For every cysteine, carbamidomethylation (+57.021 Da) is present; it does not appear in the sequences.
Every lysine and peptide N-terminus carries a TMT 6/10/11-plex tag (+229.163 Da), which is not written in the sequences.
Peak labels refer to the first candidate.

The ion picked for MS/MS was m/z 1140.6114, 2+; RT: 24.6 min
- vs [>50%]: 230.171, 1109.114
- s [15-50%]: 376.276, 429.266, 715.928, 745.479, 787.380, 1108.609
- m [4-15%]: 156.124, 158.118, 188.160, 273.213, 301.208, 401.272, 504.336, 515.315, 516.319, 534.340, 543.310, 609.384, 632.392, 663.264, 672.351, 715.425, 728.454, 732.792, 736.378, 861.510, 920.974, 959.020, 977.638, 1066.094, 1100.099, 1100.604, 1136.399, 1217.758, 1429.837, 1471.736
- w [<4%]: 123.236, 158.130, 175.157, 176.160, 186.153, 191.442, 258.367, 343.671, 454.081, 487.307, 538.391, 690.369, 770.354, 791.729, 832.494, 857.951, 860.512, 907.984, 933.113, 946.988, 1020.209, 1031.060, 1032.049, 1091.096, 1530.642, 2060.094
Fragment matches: 376.276 = y1 +K; 504.336 = y2 +Q; 632.392 = y3 +Q; 745.479 = y4 +L; 860.512 = y5 +D; 1217.758 = y6 +K; 609.384 = y6(2+); 301.208 = b1 +A; 429.266 = b2 +Q; 543.310 = b3 +N; 672.351 = b4 +E; 787.380 = b5 +D; 487.307 = y2-NH3; 728.454 = y4-NH3; 1429.837 = y8-CH4SO; 770.354 = b5-NH3; 1471.736 = b9-CH4SO; 273.213 = a1; 401.272 = a2; 515.315 = a3; 1108.609 = p-CH4SO(2+); 715.425 = internal EKDL; 230.171 = intact tag; 1109.114 = p-CH4SO(2+) 13C
Plausible peptides:
1) AQNEDM(ox)EKDLQQK (near certain)
Modified residues: oxidation on M6
Chemical formula: C87[13C]12H165N22[15N]3O33S
Cleavages seen: 11 of 12
Taxon: Mus musculus

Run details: The sample is from Mus musculus. Sample conditions: strain: C57BL/6 background; material: tibialis anterior muscle; health: mixed: healthy and Duchenne muscular dystrophy models; time: 16 weeks of age; multiplexed genotypes: wild type, mdx, mdx52 (3 mice each); fraction: IEF fraction 41. Digestion of the proteins employed trypsin. The peptide ions were fragmented by HCD; the mass spectrometer was Q Exactive.